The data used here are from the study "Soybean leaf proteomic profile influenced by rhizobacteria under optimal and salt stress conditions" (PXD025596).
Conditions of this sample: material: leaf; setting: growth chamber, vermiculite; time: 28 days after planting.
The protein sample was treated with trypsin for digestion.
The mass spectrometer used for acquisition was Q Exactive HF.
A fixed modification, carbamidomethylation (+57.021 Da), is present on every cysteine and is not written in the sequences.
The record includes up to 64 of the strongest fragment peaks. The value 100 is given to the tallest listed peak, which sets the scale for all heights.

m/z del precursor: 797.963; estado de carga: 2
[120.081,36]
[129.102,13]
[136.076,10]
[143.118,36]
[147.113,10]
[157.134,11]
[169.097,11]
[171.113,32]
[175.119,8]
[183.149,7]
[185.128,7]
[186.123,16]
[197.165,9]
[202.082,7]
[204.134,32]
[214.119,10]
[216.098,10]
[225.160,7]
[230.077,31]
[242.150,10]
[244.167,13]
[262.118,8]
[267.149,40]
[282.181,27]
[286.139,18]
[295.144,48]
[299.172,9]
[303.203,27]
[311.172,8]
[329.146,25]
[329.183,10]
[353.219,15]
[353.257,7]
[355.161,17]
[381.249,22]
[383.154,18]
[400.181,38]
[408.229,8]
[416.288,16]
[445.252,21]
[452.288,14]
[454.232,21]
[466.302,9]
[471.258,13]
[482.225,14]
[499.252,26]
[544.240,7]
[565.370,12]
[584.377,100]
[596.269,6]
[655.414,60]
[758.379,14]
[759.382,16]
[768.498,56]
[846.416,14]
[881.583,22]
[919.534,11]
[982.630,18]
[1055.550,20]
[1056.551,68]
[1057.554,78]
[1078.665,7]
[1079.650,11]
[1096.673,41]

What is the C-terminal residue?
Residue: lysine (K).

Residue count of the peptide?
Residues: 16.

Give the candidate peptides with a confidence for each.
{"AVDNVNTIIAPALVGK": "near certain"}

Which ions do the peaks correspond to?
147.113 y1
204.134 y2
303.203 y3
416.288 y4
584.377 y6
655.414 y7
768.498 y8
881.583 y9
982.630 y10
1096.673 y11
171.113 b2
286.139 b3
400.181 b4
499.252 b5
129.102 y1-H2O
186.123 y2-H2O
1078.665 y11-H2O
1079.650 y11-NH3
383.154 b4-NH3
482.225 b5-NH3
596.269 b6-NH3
143.118 a2
471.258 a5
157.134 IA-CO internal
169.097 AP internal
185.128 IA internal
202.082 DN-CO internal
214.119 NV internal
216.098 NT internal
230.077 DN internal
282.181 IAP internal
311.172 NTI-H2O internal
329.146 VDN internal
329.183 NTI internal
353.219 IAPA internal
381.249 PALV internal

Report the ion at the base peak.
Peak at m/z 584.377, assigned y6: the last 6 residues (PALVGK), charge 1+.

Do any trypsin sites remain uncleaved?
None.

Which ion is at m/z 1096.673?
The identity of the m/z 1096.673 peak is y11: the last 11 residues (NTIIAPALVGK), charge 1+.